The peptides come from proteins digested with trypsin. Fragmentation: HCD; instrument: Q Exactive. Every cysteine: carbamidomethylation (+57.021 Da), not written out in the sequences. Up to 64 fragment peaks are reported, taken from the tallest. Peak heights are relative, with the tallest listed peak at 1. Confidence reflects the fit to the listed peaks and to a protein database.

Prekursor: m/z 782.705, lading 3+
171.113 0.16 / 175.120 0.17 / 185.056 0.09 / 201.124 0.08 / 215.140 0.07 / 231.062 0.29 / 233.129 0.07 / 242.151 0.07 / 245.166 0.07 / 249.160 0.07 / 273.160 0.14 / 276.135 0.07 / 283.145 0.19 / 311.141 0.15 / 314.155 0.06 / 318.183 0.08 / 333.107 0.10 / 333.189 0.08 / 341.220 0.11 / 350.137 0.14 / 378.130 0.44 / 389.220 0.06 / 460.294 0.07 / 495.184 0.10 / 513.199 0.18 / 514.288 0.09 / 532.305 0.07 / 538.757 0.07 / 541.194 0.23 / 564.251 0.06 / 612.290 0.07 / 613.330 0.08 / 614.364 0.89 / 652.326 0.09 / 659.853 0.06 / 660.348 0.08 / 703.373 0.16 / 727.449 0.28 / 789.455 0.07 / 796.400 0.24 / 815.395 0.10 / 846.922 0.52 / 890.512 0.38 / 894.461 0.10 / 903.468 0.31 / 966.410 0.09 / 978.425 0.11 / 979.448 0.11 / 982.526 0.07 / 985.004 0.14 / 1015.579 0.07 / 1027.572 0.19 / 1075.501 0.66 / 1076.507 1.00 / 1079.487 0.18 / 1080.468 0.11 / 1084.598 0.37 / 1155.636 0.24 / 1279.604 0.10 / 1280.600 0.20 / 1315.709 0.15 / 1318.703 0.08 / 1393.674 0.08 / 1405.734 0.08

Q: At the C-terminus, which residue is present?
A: Arginine, symbol R.

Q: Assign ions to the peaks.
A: y6+ = 614.36, y16++ = 846.92, b3+ = 378.13, y8+ = 890.51, y10+ = 1084.60, y17++ = 903.47, b2+ = 231.06, y7+ = 727.45, y11+ = 1155.64, y15++ = 796.40, b4+ = 541.19, y9+ = 1027.57, int FY-CO = 283.15, a4+ = 513.20, y1+ = 175.12, y13++ = 703.37, int FY = 311.14, a3+ = 350.14, y18++ = 985.00, y17-H2O++ = 894.46, y9++ = 514.29, y3+ = 333.19, y13+ = 1405.73, y12+ = 1318.70, int IT = 215.14, y12++ = 659.85

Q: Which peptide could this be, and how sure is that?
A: DDFYITGESYAGHYIPALASR (confidence 99%)

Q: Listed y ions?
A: y1, y3, y6, y7, y8, y9, y10, y11, y12, y13, y15, y16, y17 and y18.

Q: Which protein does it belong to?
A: Putative serine carboxypeptidase-like 54 (SCPL54, Q9FFB2, Arabidopsis thaliana), residues 138 to 158; number of other genes with the same peptide: 1.